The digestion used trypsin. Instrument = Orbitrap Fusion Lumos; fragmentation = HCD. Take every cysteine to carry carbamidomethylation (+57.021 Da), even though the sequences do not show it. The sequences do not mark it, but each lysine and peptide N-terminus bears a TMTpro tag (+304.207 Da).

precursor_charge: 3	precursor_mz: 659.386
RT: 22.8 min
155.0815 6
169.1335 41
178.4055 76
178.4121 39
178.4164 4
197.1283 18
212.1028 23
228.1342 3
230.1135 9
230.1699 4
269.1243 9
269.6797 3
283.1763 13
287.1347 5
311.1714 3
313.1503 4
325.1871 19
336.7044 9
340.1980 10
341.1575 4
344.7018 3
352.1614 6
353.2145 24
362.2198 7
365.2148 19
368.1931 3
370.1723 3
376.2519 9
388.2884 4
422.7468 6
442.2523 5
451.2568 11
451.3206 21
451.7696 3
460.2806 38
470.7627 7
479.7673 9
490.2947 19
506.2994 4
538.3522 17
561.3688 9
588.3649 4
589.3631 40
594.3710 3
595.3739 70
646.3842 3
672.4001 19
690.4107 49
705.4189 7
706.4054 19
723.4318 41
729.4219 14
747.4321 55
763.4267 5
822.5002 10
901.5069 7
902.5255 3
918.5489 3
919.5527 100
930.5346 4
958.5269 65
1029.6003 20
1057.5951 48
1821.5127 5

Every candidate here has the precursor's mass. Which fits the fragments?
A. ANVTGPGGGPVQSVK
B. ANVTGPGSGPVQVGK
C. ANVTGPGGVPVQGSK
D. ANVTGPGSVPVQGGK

Best fit: C
Counting the matched b and y ions gives 8 for A, 7 for B, 17 for C and 7 for D.

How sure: very strong
Annotated peaks: 919.5527: y6, 595.3739: y3, 958.5269: b8, 747.4321: b5, 690.4107: b4, 1057.5951: b9, 169.1335: int(VP-CO), 723.4318: y4, 589.3631: b3, 460.2806: y6²⁺, 353.2145: y4-H2O²⁺, 212.1028: int(GPG), 451.3206: y1, 1029.6003: a9, 490.2947: b2, 325.1871: int(PVQ), 672.4001: b4-H2O, 706.4054: y4-NH3, 197.1283: int(VP), 538.3522: y2, 729.4219: b5-H2O, 822.5002: y5, 376.2519: b1, 269.1243: int(GPGG), 561.3688: a3, 705.4189: y4-H2O, 362.2198: y4²⁺, 901.5069: b7, 155.0815: int(GP), 313.1503: int(TGPG), 930.5346: a8, 228.1342: int(VQ), 269.6797: y2²⁺, 311.1714: int(PGGV), 902.5255: y6-NH3, 451.7696: y6-NH3²⁺